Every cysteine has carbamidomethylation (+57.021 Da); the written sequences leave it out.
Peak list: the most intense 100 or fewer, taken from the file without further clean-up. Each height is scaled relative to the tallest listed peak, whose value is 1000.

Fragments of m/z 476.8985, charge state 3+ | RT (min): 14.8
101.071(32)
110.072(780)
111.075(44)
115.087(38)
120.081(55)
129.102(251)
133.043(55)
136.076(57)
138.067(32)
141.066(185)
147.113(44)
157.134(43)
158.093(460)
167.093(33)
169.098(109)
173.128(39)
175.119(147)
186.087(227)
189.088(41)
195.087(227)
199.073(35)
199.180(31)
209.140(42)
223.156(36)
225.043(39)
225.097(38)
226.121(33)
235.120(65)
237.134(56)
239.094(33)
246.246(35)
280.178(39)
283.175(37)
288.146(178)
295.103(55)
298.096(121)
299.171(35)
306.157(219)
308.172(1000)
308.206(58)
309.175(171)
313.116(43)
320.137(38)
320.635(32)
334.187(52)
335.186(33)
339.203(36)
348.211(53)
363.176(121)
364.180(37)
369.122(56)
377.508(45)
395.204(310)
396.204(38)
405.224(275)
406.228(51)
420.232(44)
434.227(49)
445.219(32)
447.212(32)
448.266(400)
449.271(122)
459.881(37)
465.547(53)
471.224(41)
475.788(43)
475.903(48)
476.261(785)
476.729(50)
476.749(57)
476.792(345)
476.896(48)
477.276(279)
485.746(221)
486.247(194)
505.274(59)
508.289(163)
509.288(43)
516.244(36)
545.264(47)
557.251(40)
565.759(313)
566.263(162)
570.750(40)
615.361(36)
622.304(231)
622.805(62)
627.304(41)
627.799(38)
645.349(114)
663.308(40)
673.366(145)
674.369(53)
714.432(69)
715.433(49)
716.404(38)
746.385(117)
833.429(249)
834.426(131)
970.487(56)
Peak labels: y1 +R (175.119), y3 +YG (395.204), y4 +L (508.289), y5 +H (645.349), y6 +T (746.385), y7 +S (833.429), y8 +H (970.487), y8 2+ (485.746), y9 2+ +C (565.759), y9 3+ (377.508), y10 2+ +L (622.304), b2 +NA (186.087), b3 +L (299.171), y9-NH3 2+ (557.251), a2 (158.093), precursor-NH3 3+ (471.224), precursor 3+ (476.896), imm H (110.072), imm C(cam) (133.043), imm Y (136.076), imm H isotope (111.075), y3 isotope (396.204), y8 2+ isotope (486.247), y4 isotope (509.288), y9 2+ isotope (566.263), y10 2+ isotope (622.805), y7 isotope (834.426)
Match: NALCHSTHLYGR 99%
Theoretical neutral mass: 1427.6728 Da | Precursor error: +0.6 ppm | Share of listed intensity explained: 37% | Bonds covered: 9 of 11 | Protein: Probable RNA-binding protein 19 (RBM19, Q9Y4C8) | Stretches of unproven order: N1-A2, Y10-G11

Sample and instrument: Sample species: Homo sapiens. Peptide fragmentation: HCD.